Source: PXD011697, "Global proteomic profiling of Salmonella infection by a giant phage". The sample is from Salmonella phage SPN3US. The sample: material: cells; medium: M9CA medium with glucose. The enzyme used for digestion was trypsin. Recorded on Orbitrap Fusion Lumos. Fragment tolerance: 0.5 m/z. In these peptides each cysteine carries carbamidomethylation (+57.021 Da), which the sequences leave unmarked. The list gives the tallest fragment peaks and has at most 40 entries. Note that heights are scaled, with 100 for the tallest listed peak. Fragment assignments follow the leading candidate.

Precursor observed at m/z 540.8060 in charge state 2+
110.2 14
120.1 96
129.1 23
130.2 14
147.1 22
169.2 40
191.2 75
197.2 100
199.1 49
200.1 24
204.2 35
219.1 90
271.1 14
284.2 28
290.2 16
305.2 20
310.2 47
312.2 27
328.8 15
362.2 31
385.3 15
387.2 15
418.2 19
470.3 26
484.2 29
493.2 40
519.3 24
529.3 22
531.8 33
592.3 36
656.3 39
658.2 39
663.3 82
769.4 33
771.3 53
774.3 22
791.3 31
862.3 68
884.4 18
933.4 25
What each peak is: {"147.1": "y1", "204.2": "y2", "305.2": "y3", "529.3": "y5", "658.2": "y6", "771.3": "y7", "884.4": "y8", "197.2": "b2", "310.2": "b3", "129.1": "y1-H2O", "169.2": "a2", "531.8": "precursor-H2O++", "110.2": "H immonium"}
Top hit: [Delta:H(2)C(2)]-LGLLESHTGK
Confidence in the match: 65%
Next best: something else (prob. 35%)
Measured neutral mass: 1079.597 Da